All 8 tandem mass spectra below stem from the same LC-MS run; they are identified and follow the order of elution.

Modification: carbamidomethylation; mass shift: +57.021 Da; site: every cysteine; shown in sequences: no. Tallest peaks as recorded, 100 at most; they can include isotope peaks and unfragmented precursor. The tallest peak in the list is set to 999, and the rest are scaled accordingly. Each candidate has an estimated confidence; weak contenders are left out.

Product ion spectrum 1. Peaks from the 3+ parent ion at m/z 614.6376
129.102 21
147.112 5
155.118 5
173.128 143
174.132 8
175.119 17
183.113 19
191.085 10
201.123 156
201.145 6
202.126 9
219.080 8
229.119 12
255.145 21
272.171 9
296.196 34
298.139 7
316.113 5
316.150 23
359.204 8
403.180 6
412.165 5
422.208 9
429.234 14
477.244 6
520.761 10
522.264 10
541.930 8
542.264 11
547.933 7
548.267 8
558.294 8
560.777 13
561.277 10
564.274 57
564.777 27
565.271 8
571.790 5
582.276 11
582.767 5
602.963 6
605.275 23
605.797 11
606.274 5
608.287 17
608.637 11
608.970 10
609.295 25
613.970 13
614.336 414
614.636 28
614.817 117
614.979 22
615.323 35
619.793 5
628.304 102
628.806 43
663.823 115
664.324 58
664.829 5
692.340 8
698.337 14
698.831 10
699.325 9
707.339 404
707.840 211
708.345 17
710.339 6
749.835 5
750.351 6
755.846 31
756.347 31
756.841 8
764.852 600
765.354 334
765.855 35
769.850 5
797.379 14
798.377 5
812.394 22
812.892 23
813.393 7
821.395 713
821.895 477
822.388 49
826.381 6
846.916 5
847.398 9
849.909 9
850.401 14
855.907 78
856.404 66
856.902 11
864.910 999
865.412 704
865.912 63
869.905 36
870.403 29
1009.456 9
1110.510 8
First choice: ISLDSAQSSRSTSYSPR 0.99
Modified residues: none | Elemental formula: C75H124N24O30 | Intensity explained: 85% | Residues whose order the peaks leave open: S11-T12
Peak assignments: 173.13 -> a2 | 174.13 -> a2 isotope | 175.12 -> y1 | 183.11 -> b2-H2O | 201.12 -> b2 | 202.13 -> b2 isotope | 229.12 -> internal LD | 255.15 -> y2-NH3 | 272.17 -> y2 | 296.20 -> b3-H2O | 298.14 -> internal SLD-H2O | 316.15 -> internal SLD | 359.20 -> y3 | 403.18 -> internal SLDS | 429.23 -> b4 | 477.24 -> y8++ | 520.76 -> y9++ | 522.26 -> y4 | 547.93 -> y15+++ | 548.27 -> y15+++ isotope | 564.27 -> y10++ | 564.78 -> y10++ isotope | 608.64 -> p-H2O+++ | 608.97 -> p-H2O+++ isotope | 609.30 -> y5 | 614.64 -> p+++ | 619.79 -> y11-NH3++ | 628.30 -> y11++ | 628.81 -> y11++ isotope | 663.82 -> y12++ | 664.32 -> y12++ isotope | 664.83 -> y12++ 2nd isotope | 692.34 -> y6-H2O | 698.34 -> b7-NH3 | 707.34 -> y13++ | 707.84 -> y13++ isotope | 708.35 -> y13++ 2nd isotope | 755.85 -> y14-H2O++ | 756.35 -> y14-H2O++ isotope | 764.85 -> y14++ | 765.35 -> y14++ isotope | 765.86 -> y14++ 2nd isotope | 797.38 -> y7 | 798.38 -> y7 isotope | 812.39 -> y15-H2O++ | 812.89 -> y15-H2O++ isotope | 813.39 -> y15-H2O++ 2nd isotope | 821.40 -> y15++ | 821.90 -> y15++ isotope | 855.91 -> y16-H2O++ | 856.40 -> y16-H2O++ isotope | 856.90 -> y16-H2O++ 2nd isotope | 864.91 -> y16++ | 865.41 -> y16++ isotope | 865.91 -> y16++ 2nd isotope | 1110.51 -> y10-NH3

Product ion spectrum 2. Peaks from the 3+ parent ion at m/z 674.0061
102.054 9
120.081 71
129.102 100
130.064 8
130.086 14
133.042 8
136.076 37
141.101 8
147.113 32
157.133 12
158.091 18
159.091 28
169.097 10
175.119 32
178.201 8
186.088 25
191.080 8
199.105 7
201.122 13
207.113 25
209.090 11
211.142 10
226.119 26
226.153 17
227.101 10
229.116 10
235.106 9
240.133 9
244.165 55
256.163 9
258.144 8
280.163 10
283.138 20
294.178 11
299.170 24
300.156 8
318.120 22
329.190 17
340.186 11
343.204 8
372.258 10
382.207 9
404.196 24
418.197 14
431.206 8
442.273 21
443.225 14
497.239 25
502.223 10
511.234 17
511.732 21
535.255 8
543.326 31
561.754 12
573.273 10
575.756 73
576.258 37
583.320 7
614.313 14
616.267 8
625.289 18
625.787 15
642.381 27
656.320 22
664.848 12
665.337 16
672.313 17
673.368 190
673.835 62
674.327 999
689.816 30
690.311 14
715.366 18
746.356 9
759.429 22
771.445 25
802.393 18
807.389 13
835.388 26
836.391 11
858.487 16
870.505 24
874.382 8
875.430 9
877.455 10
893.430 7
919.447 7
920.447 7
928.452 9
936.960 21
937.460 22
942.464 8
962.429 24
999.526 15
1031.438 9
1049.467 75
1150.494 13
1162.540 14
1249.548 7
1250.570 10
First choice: FSSGRHYWEVEVGNKPK 0.99
Modified residues: none | Elemental formula: C92H134N26O26 | Intensity explained: 30% | Residues whose order the peaks leave open: S3-R5, G13-N14
Peak assignments: 102.05 -> E immonium | 120.08 -> F immonium | 129.10 -> y1-H2O | 130.09 -> y1-NH3 | 136.08 -> Y immonium | 147.11 -> y1 | 159.09 -> W immonium | 207.11 -> a2 | 226.15 -> y2-H2O | 235.11 -> b2 | 244.17 -> y2 | 372.26 -> y3 | 418.20 -> b7++ | 502.22 -> b8-H2O++ | 511.23 -> b8++ | 511.73 -> b8++ isotope | 535.26 -> b5 | 543.33 -> y5 | 575.76 -> b9++ | 576.26 -> b9++ isotope | 625.29 -> b10++ | 625.79 -> b10++ isotope | 642.38 -> y6 | 672.31 -> b6 | 689.82 -> b11++ | 771.45 -> y7 | 807.39 -> a7 | 835.39 -> b7 | 836.39 -> b7 isotope | 870.51 -> y8 | 928.45 -> b16-H2O++ | 936.96 -> y16++ | 937.46 -> y16++ isotope | 999.53 -> y9 | 1150.49 -> b9 | 1249.55 -> b10

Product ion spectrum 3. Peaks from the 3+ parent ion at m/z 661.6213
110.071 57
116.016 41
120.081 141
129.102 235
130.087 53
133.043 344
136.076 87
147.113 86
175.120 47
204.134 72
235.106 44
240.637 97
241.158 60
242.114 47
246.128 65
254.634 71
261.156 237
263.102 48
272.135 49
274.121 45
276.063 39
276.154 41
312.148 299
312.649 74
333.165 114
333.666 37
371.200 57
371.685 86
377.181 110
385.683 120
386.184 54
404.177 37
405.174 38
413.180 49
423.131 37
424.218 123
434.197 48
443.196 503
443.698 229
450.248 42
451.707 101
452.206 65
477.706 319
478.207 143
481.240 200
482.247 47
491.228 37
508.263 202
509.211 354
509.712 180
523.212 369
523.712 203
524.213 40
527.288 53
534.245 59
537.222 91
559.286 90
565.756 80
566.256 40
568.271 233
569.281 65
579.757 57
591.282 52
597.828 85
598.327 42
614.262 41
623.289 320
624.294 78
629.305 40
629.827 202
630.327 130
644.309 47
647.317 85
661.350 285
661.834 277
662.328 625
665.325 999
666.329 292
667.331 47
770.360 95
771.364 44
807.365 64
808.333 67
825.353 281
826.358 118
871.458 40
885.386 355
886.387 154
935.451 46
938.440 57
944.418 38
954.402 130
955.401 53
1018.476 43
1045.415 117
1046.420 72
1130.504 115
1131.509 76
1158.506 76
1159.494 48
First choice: DRVHDFDCLCPSGYGGK 0.99
Modified residues: only the fixed ones | Elemental formula: C83H123N25O28S2 | Intensity explained: 65% | Residues whose order the peaks leave open: D1-R2
Peak assignments: 110.07 -> H immonium | 120.08 -> F immonium | 129.10 -> y1-H2O | 130.09 -> y1-NH3 | 133.04 -> C(cam) immonium | 136.08 -> Y immonium | 147.11 -> y1 | 204.13 -> y2 | 235.11 -> internal DF-CO | 242.11 -> internal PSG | 246.13 -> internal CL-CO | 254.63 -> b4++ | 261.16 -> y3 | 263.10 -> internal DF | 272.14 -> b2 | 274.12 -> internal CL | 276.06 -> internal DC | 312.15 -> b5++ | 312.65 -> b5++ isotope | 333.17 -> y7++ | 333.67 -> y7++ isotope | 371.20 -> b3 | 385.68 -> b6++ | 386.18 -> b6++ isotope | 404.18 -> y8-H2O++ | 405.17 -> internal PSGY | 413.18 -> y8++ | 423.13 -> internal FDC | 424.22 -> y4 | 443.20 -> b7++ | 443.70 -> b7++ isotope | 481.24 -> y5 | 482.25 -> y5 isotope | 508.26 -> b4 | 523.21 -> b8++ | 523.71 -> b8++ isotope | 524.21 -> b8++ 2nd isotope | 568.27 -> y6 | 579.76 -> b9++ | 623.29 -> b5 | 624.29 -> b5 isotope | 647.32 -> y7-H2O | 665.33 -> y7 | 666.33 -> y7 isotope | 667.33 -> y7 2nd isotope | 770.36 -> b6 | 771.36 -> b6 isotope | 808.33 -> y8-NH3 | 825.35 -> y8 | 826.36 -> y8 isotope | 885.39 -> b7 | 886.39 -> b7 isotope | 938.44 -> y9 | 1045.42 -> b8 | 1046.42 -> b8 isotope | 1130.50 -> a9 | 1131.51 -> a9 isotope | 1158.51 -> b9

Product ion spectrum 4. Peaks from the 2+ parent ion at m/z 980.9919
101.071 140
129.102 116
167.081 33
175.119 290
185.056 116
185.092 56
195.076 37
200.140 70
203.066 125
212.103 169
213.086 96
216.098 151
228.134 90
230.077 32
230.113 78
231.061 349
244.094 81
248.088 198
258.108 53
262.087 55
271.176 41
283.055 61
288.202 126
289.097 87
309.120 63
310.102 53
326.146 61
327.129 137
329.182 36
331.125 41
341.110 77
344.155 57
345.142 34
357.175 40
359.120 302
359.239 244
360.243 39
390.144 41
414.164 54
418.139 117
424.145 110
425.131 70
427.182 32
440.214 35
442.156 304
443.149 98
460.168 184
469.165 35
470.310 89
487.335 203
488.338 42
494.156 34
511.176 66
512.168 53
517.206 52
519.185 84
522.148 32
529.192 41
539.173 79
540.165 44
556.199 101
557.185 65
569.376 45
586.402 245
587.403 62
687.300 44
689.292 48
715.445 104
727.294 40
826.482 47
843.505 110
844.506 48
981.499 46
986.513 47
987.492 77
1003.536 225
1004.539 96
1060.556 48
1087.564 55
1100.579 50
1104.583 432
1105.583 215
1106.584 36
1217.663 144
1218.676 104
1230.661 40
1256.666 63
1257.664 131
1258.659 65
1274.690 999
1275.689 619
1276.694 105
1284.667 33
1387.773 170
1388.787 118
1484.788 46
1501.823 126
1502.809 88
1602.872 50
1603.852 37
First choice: DDQTNIGLTCQEVKALR 0.99
Modified residues: only the fixed ones | Elemental formula: C80H137N25O30S | Intensity explained: 80% | Residues whose order the peaks leave open: none
Peak assignments: 101.07 -> Q immonium | 175.12 -> y1 | 200.14 -> internal KA | 203.07 -> a2 | 212.10 -> internal QT-H2O | 216.10 -> internal TN | 228.13 -> internal NI | 230.11 -> internal QT | 231.06 -> b2 | 244.09 -> internal DQ | 258.11 -> internal QE | 262.09 -> internal TC | 271.18 -> y2-NH3 | 288.20 -> y2 | 289.10 -> internal CQ | 326.15 -> internal QTN-H2O | 327.13 -> internal DQT-H2O | 329.18 -> internal TNI | 331.13 -> a3 | 341.11 -> b3-H2O | 344.16 -> internal QTN | 345.14 -> internal DQT | 357.18 -> internal QEV | 359.12 -> b3 | 359.24 -> y3 | 360.24 -> y3 isotope | 390.14 -> internal TCQ | 418.14 -> internal CQE | 442.16 -> b4-H2O | 460.17 -> b4 | 470.31 -> y4-NH3 | 487.34 -> y4 | 488.34 -> y4 isotope | 517.21 -> internal CQEV | 519.19 -> internal TCQE | 556.20 -> b5-H2O | 557.19 -> b5-NH3 | 569.38 -> y5-NH3 | 586.40 -> y5 | 587.40 -> y5 isotope | 687.30 -> b6 | 715.45 -> y6 | 727.29 -> b7-NH3 | 826.48 -> y7-NH3 | 843.51 -> y7 | 844.51 -> y7 isotope | 986.51 -> y8-NH3 | 1003.54 -> y8 | 1004.54 -> y8 isotope | 1087.56 -> y9-NH3 | 1104.58 -> y9 | 1105.58 -> y9 isotope | 1106.58 -> y9 2nd isotope | 1217.66 -> y10 | 1218.68 -> y10 isotope | 1257.66 -> y11-NH3 | 1258.66 -> y11-NH3 isotope | 1274.69 -> y11 | 1275.69 -> y11 isotope | 1276.69 -> y11 2nd isotope | 1387.77 -> y12 | 1388.79 -> y12 isotope | 1484.79 -> y13-NH3 | 1501.82 -> y13 | 1602.87 -> y14

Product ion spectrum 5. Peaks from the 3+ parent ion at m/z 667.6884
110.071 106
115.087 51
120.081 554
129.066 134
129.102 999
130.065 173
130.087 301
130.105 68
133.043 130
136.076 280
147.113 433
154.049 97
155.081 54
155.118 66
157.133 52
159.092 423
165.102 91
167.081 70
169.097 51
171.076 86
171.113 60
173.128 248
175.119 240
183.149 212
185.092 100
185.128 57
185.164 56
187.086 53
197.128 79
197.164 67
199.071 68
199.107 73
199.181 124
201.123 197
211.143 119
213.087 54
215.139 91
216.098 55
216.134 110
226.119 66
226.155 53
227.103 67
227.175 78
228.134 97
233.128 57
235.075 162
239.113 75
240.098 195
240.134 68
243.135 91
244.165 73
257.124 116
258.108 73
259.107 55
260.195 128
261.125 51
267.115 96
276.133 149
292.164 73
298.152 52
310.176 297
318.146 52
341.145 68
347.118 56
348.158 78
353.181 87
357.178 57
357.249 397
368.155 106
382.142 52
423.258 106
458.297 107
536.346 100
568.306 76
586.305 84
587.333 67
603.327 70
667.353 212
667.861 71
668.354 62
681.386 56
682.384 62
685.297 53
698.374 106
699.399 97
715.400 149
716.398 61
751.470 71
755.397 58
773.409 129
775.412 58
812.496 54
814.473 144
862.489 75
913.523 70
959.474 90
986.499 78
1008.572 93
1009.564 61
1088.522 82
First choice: KIVNGTCWEVVQETPLK 0.99
Modified residues: only the fixed ones | Elemental formula: C89H145N23O27S | Intensity explained: 33% | Residues whose order the peaks leave open: K1-C7
Peak assignments: 129.10 -> y1-H2O | 130.09 -> y1-NH3 | 130.11 -> y1-H2O isotope | 133.04 -> C(cam) immonium | 147.11 -> y1 | 159.09 -> W immonium | 260.20 -> y2 | 357.18 -> internal VQE | 357.25 -> y3 | 458.30 -> y4 | 587.33 -> y5 | 698.37 -> y6-NH3 | 715.40 -> y6 | 716.40 -> y6 isotope | 755.40 -> b7-H2O | 773.41 -> b7 | 814.47 -> y7 | 913.52 -> y8 | 959.47 -> b8 | 1088.52 -> b9

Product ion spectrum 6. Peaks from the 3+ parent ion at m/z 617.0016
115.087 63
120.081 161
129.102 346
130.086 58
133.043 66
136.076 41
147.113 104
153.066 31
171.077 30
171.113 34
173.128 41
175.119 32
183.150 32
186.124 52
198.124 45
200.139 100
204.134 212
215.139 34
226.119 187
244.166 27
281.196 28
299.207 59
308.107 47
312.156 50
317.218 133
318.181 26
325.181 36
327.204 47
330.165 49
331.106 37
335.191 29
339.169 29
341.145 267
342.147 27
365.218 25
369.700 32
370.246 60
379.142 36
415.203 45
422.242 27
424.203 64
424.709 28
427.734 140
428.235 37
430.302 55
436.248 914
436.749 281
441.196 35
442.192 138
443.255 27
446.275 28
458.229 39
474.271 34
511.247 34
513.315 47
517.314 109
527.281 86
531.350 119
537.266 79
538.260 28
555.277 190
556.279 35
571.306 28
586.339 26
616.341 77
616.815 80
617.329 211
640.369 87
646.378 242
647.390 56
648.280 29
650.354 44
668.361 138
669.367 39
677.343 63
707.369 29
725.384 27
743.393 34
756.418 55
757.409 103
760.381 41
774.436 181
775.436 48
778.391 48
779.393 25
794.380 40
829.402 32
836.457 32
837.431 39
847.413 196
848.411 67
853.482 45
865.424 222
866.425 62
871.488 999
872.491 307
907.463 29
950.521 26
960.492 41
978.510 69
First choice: AKVAFCTSIPQDTLLGK 0.99
Modified residues: only the fixed ones | Elemental formula: C82H137N21O25S | Intensity explained: 78% | Residues whose order the peaks leave open: A1-K2
Peak assignments: 120.08 -> F immonium | 129.10 -> y1-H2O | 130.09 -> y1-NH3 | 133.04 -> C(cam) immonium | 147.11 -> y1 | 171.11 -> internal VA | 186.12 -> y2-H2O | 198.12 -> internal PQ-CO | 200.14 -> b2 | 204.13 -> y2 | 215.14 -> internal TL | 226.12 -> internal PQ | 281.20 -> b3-H2O | 299.21 -> b3 | 308.11 -> internal FC | 312.16 -> internal DTL-H2O | 317.22 -> y3 | 318.18 -> internal VAF | 330.17 -> internal DTL | 341.15 -> internal PQD | 342.15 -> internal PQD isotope | 370.25 -> b4 | 379.14 -> internal AFC | 427.73 -> y8-NH3++ | 428.24 -> y8-NH3++ isotope | 430.30 -> y4 | 436.25 -> y8++ | 436.75 -> y8++ isotope | 442.19 -> internal PQDT | 446.28 -> internal KVAF | 517.31 -> b5 | 531.35 -> y5 | 555.28 -> internal PQDTL | 556.28 -> internal PQDTL isotope | 646.38 -> y6 | 668.36 -> internal PQDTLL | 669.37 -> internal PQDTLL isotope | 677.34 -> b6 | 756.42 -> y7-H2O | 757.41 -> y7-NH3 | 760.38 -> b7-H2O | 774.44 -> y7 | 775.44 -> y7 isotope | 778.39 -> b7 | 779.39 -> b7 isotope | 837.43 -> a8 | 847.41 -> b8-H2O | 848.41 -> b8-H2O isotope | 853.48 -> y8-H2O | 865.42 -> b8 | 866.43 -> b8 isotope | 871.49 -> y8 | 872.49 -> y8 isotope | 960.49 -> b9-H2O | 978.51 -> b9

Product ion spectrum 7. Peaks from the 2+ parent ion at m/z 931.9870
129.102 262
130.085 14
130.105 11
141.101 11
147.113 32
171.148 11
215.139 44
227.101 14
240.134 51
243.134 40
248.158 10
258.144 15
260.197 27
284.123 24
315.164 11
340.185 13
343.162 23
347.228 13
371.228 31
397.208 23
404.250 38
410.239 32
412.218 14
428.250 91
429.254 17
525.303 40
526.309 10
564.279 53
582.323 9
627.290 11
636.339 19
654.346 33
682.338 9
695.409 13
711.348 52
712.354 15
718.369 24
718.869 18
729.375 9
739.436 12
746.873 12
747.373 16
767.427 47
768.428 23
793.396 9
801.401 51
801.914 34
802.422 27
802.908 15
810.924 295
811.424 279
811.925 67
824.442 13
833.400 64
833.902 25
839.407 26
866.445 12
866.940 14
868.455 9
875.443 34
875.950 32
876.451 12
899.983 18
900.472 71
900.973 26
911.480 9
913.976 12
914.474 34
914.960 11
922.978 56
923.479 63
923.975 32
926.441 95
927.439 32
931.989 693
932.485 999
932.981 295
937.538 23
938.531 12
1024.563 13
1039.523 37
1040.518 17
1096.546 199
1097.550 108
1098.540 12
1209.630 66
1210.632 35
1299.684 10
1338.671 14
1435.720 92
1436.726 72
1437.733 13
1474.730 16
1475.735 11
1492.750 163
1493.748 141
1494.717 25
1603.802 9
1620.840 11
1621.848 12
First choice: LEKGPELGLSQFCGSLK 0.99
Modified residues: only the fixed ones | Elemental formula: C82H135N21O26S | Intensity explained: 91% | Residues whose order the peaks leave open: none
Peak assignments: 129.10 -> y1-H2O | 130.09 -> y1-NH3 | 130.11 -> y1-H2O isotope | 147.11 -> y1 | 215.14 -> a2 | 227.10 -> internal PE | 240.13 -> internal EK-H2O | 243.13 -> b2 | 258.14 -> internal EK | 260.20 -> y2 | 284.12 -> internal GPE | 315.16 -> internal EKG | 340.19 -> internal PEL | 347.23 -> y3 | 371.23 -> b3 | 397.21 -> internal GPEL | 404.25 -> y4 | 410.24 -> b4-H2O | 412.22 -> internal EKGP | 428.25 -> b4 | 429.25 -> b4 isotope | 525.30 -> b5 | 526.31 -> b5 isotope | 564.28 -> y5 | 636.34 -> b6-H2O | 654.35 -> b6 | 711.35 -> y6 | 712.35 -> y6 isotope | 718.37 -> y13++ | 718.87 -> y13++ isotope | 739.44 -> a7 | 746.87 -> y14++ | 747.37 -> y14++ isotope | 767.43 -> b7 | 768.43 -> b7 isotope | 793.40 -> b15-H2O++ | 801.91 -> y15-H2O++ | 802.42 -> y15-H2O++ isotope | 810.92 -> y15++ | 811.42 -> y15++ isotope | 811.93 -> y15++ 2nd isotope | 824.44 -> b8 | 839.41 -> y7 | 866.45 -> y16-H2O++ | 866.94 -> y16-NH3++ | 875.44 -> y16++ | 875.95 -> y16++ isotope | 876.45 -> y16++ 2nd isotope | 922.98 -> p-H2O++ | 923.48 -> p-H2O++ isotope | 923.98 -> p-H2O++ 2nd isotope | 926.44 -> y8 | 927.44 -> y8 isotope | 931.99 -> p++ | 932.49 -> p++ isotope | 932.98 -> p++ 2nd isotope | 937.54 -> b9 | 1024.56 -> b10 | 1039.52 -> y9 | 1040.52 -> y9 isotope | 1096.55 -> y10 | 1097.55 -> y10 isotope | 1209.63 -> y11 | 1210.63 -> y11 isotope | 1299.68 -> b12 | 1338.67 -> y12 | 1435.72 -> y13 | 1436.73 -> y13 isotope | 1437.73 -> y13 2nd isotope | 1474.73 -> y14-H2O | 1475.74 -> y14-H2O isotope | 1492.75 -> y14 | 1493.75 -> y14 isotope | 1620.84 -> y15 | 1621.85 -> y15 isotope

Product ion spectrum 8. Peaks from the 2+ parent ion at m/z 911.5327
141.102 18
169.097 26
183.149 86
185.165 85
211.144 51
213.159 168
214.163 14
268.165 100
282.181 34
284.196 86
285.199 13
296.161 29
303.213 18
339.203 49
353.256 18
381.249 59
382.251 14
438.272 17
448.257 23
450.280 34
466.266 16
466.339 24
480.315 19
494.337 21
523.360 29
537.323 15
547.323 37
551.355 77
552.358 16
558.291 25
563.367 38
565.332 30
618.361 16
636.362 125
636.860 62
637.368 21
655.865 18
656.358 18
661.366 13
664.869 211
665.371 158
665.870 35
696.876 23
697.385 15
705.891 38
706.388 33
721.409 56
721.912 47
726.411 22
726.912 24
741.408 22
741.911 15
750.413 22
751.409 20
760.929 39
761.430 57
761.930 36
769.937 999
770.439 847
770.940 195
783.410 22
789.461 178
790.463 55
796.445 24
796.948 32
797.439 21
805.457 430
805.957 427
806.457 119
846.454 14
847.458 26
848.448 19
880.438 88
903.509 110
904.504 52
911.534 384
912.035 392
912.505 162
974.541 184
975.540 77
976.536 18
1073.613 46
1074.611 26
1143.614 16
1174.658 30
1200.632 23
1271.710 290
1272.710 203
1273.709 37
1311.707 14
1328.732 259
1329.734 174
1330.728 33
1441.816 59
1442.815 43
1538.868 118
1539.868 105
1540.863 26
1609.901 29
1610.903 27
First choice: LVAPLGPTVANPELFRK 0.99
Modified residues: none | Elemental formula: C85H140N22O22 | Intensity explained: 91% | Residues whose order the peaks leave open: L1-V2, P12-E13, R16-K17
Peak assignments: 141.10 -> internal AP-CO | 169.10 -> internal AP | 183.15 -> internal PL-CO | 185.17 -> a2 | 211.14 -> internal PL | 213.16 -> b2 | 214.16 -> b2 isotope | 268.17 -> internal VAP | 282.18 -> internal APL | 284.20 -> b3 | 285.20 -> b3 isotope | 303.21 -> y2 | 339.20 -> internal APLG | 353.26 -> a4 | 381.25 -> b4 | 382.25 -> b4 isotope | 450.28 -> y3 | 466.27 -> internal PLGPT | 466.34 -> a5 | 494.34 -> b5 | 523.36 -> a6 | 551.36 -> b6 | 552.36 -> b6 isotope | 563.37 -> y4 | 565.33 -> internal PLGPTV | 636.36 -> y11++ | 636.86 -> y11++ isotope | 637.37 -> y11++ 2nd isotope | 655.87 -> y12-H2O++ | 656.36 -> y12-NH3++ | 664.87 -> y12++ | 665.37 -> y12++ isotope | 665.87 -> y12++ 2nd isotope | 721.41 -> y13++ | 721.91 -> y13++ isotope | 760.93 -> y14-H2O++ | 761.43 -> y14-NH3++ | 761.93 -> y14-NH3++ isotope | 769.94 -> y14++ | 770.44 -> y14++ isotope | 770.94 -> y14++ 2nd isotope | 789.46 -> y6 | 790.46 -> y6 isotope | 796.45 -> y15-H2O++ | 796.95 -> y15-NH3++ | 805.46 -> y15++ | 805.96 -> y15++ isotope | 806.46 -> y15++ 2nd isotope | 903.51 -> y7 | 904.50 -> y7 isotope | 911.53 -> p++ | 912.04 -> p++ isotope | 974.54 -> y8 | 975.54 -> y8 isotope | 976.54 -> y8 2nd isotope | 1073.61 -> y9 | 1074.61 -> y9 isotope | 1174.66 -> y10 | 1271.71 -> y11 | 1272.71 -> y11 isotope | 1273.71 -> y11 2nd isotope | 1311.71 -> y12-NH3 | 1328.73 -> y12 | 1329.73 -> y12 isotope | 1330.73 -> y12 2nd isotope | 1441.82 -> y13 | 1442.82 -> y13 isotope | 1538.87 -> y14 | 1539.87 -> y14 isotope | 1540.86 -> y14 2nd isotope | 1609.90 -> y15 | 1610.90 -> y15 isotope

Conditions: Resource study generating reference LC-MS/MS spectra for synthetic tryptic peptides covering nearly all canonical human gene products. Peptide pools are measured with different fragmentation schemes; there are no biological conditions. For these spectra the fragmentation method was HCD. These are synthetic peptides, not a digest.